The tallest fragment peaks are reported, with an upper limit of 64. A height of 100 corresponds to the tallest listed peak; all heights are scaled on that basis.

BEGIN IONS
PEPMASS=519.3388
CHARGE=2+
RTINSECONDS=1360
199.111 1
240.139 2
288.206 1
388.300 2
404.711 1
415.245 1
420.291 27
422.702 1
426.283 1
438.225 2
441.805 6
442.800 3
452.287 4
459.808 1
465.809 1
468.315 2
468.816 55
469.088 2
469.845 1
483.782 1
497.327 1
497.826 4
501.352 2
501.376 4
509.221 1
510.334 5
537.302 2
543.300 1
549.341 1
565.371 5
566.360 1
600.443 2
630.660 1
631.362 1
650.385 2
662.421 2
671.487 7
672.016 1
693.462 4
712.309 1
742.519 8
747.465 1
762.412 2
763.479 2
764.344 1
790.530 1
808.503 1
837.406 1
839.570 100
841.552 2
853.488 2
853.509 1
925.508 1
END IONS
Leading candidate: TPIQPLLKK (confidence 0.80)
Explained peaks:
* 501.376 = y4
* 839.570 = y7
* 420.291 = y7(2+)
* 468.816 = y8(2+)
* 199.111 = b2
* 537.302 = b5
* 650.385 = b6
* 763.479 = b7
* 510.334 = prec-18(2+)
* 452.287 = internal IQPL
* 549.341 = internal PIQPL
* 662.421 = internal PIQPLL

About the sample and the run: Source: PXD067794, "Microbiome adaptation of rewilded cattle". Biological source: Bos taurus. Conditions of this sample: material: feces; setting: rewilded free-ranging herd, forest and coastal foraging; extract: microbial cell protein, in-gel tryptic digest. The proteins had been digested by trypsin. MS/MS acquired on timsTOF Pro.